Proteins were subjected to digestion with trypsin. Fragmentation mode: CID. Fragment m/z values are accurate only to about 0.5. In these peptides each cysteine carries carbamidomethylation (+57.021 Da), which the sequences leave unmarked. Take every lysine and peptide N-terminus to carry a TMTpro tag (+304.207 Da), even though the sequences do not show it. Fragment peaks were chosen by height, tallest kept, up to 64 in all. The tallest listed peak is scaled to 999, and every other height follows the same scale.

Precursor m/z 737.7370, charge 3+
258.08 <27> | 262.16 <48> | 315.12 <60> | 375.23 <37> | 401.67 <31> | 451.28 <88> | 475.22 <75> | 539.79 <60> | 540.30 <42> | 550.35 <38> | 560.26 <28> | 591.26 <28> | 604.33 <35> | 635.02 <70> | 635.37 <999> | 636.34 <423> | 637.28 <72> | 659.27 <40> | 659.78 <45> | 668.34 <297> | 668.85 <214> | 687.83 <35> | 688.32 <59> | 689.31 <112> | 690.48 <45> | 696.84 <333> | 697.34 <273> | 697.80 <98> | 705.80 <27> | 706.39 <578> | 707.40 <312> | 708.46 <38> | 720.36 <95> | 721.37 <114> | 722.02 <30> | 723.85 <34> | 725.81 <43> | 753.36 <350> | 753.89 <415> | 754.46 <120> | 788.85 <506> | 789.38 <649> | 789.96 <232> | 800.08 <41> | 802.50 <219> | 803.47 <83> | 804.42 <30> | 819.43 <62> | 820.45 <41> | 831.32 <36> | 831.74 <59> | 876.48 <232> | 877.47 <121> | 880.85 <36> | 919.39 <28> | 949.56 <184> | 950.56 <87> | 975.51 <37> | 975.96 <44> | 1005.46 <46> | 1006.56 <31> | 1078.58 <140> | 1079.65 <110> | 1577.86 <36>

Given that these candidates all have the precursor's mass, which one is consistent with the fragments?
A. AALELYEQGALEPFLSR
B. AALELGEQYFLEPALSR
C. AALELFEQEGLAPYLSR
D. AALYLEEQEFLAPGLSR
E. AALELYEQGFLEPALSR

C, AALELFEQEGLAPYLSR. How many b and y ions match? 6 for A, 6 for B, 13 for C, 5 for D and 6 for E.

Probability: 0.99
Peak annotations:
y2+ 262.16
y3+ 375.23
b3+ 560.26
y5+ 635.37
y5+ isotope 636.34
b9++ 668.34
b10-H2O++ 687.83
b4+ or y6-NH3+ 689.31
b10++ 696.84
y12++ 705.80
y6+ 706.39
y6+ isotope 707.40
b11++ 753.89
b12++ 789.38
b5+ 802.50
b5+ isotope 803.47
y7+ 819.43
y7+ isotope 820.45
y8+ 876.48
y8+ isotope 877.47
b6+ 949.56
b6+ isotope 950.56
b15++ 975.51
y9+ 1005.46
y9+ isotope 1006.56
b7+ 1078.58
b7+ isotope 1079.65